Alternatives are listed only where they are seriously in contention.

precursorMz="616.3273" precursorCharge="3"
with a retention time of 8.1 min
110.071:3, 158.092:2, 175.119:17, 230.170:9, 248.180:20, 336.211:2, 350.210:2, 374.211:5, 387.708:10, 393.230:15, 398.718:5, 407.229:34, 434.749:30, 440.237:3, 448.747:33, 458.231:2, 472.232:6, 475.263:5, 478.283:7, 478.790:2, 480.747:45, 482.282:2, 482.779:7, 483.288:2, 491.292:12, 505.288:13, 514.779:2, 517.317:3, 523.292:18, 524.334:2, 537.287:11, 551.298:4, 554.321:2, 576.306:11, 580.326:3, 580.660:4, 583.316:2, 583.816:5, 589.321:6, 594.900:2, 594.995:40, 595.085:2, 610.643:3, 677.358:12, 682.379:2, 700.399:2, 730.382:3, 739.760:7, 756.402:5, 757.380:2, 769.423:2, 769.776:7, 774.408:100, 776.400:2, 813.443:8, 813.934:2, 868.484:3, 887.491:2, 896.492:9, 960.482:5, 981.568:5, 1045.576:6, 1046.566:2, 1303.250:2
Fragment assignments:
  175.119 y(1)+
  374.211 y(4)+
  475.263 y(5)+
  576.306 y(6)+
  677.358 y(7)+
  774.408 y(8)+
  387.708 y(8)++
  887.491 y(9)+
  350.210 b(5)++
  813.443 b(6)+
  407.229 b(6)++
  960.482 b(7)+
  480.747 b(7)++
  537.287 b(8)++
  158.092 y(1)-NH3+
  458.231 y(5)-NH3+
  756.402 y(8)-H2O+
  757.380 y(8)-NH3+
  483.288 b(3)-NH3+
  554.321 b(4)-NH3+
  682.379 b(5)-NH3+
  398.718 b(6)-NH3++
  896.492 b(7)-CH4SO+
  472.232 b(7)-NH3++
  594.995 parent-CH4SO+++
  610.643 parent-NH3+++
  230.170 whole tag
Candidates: {"[TMT6plex]-RGGAQNM[Oxidation]IPTTTGAAR": "firm, 99%"}
Modifications: a TMT 6/10/11-plex tag on the N-terminus and oxidation on M7
Precursor error: -4.4 ppm
Cleavages seen: 9 of 15
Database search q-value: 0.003
Observed mass: 1845.960 Da
Peptide ends: one end was not made by the enzyme
Order not shown by the fragments: R1-Q5, G13-A15

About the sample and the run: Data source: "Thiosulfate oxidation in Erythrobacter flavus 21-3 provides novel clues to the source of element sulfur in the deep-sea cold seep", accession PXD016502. Organism(s): Qipengyuania flava. Cells lysed in 8 M urea with sonication, reduced, alkylated and digested with trypsin; TMT labelled; high-pH reversed-phase fractionation into 18 fractions; nanoLC-MS/MS on a Q Exactive Plus with an EASY-nLC 1000. Sample conditions: strain: 21-3; genome: CP032228; material: cells; genotype: wild type; medium: 2216E marine broth in artificial seawater. Proteolysis: trypsin. For these measurements the instrument was Q Exactive Plus and fragmentation was done by HCD.